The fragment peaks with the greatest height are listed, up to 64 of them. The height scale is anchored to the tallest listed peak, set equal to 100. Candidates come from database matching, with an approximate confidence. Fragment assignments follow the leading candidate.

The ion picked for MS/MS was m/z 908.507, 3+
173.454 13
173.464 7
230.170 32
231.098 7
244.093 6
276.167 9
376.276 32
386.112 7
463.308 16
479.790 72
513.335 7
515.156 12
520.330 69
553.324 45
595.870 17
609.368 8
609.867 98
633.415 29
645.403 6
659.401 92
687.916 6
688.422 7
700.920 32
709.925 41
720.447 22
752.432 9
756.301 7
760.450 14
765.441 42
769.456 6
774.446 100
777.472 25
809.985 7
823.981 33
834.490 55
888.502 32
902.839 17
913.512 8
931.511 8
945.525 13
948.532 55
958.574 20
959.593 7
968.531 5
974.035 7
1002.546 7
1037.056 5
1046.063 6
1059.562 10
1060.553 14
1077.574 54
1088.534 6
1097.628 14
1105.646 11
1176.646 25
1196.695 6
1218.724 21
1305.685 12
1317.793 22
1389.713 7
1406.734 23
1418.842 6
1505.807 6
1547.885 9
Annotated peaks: 774.446 is b10++ | 609.867 is b7++ | 659.401 is b8++ | 479.790 is b5++ | 520.330 is y3 | 834.490 is y7 | 948.532 is y8 | 1077.574 is y9 | 553.324 is b6++ | 765.441 is b10-H2O++ | 709.925 is b9++ | 823.981 is b11++ | 888.502 is b12++ | 230.170 is tag ion | 700.920 is b9-H2O++ | 376.276 is y1 | 633.415 is y4 | 1176.646 is y10 | 777.472 is y6 | 1406.734 is y12 | 1317.793 is b8 | 720.447 is y5 | 1218.724 is b7 | 958.574 is b5 | 902.839 is precursor-NH3+++ | 463.308 is y2 | 1060.553 is y9-NH3 | 945.525 is b13++ | 1305.685 is y11 | 1105.646 is b6 | 1059.562 is y9-H2O | 1547.885 is b10 | 931.511 is y8-NH3 | 231.098 is int(TE) | 1389.713 is y12-NH3 | 1002.546 is b15++ | 974.035 is b14++ | 1505.807 is y13 | 1046.063 is b16++ | 1418.842 is b9 | 244.093 is int(EN) | 1037.056 is b16-H2O++
Leading candidate: [+229.1629]-QK[+229.1629]GADFLVTEVENGGSLGSK[+229.1629]
Assignment confidence: 99%
Runners-up: none
Mods: a TMT 6/10/11-plex tag on the N-terminus, a TMT 6/10/11-plex tag on K2 and a TMT 6/10/11-plex tag on K20; Bond coverage: 15 of 19; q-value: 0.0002; Neutral mass: 2722.499 Da

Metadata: Material from Homo sapiens was analysed. Sperm proteins digested with trypsin; label-free LC-MS/MS proteomics and analysis of lysine modifications (trimethyl, butyryl, propionyl, malonyl). The enzyme used for digestion was trypsin. The instrument in this experiment was Orbitrap Fusion; ions were fragmented by HCD.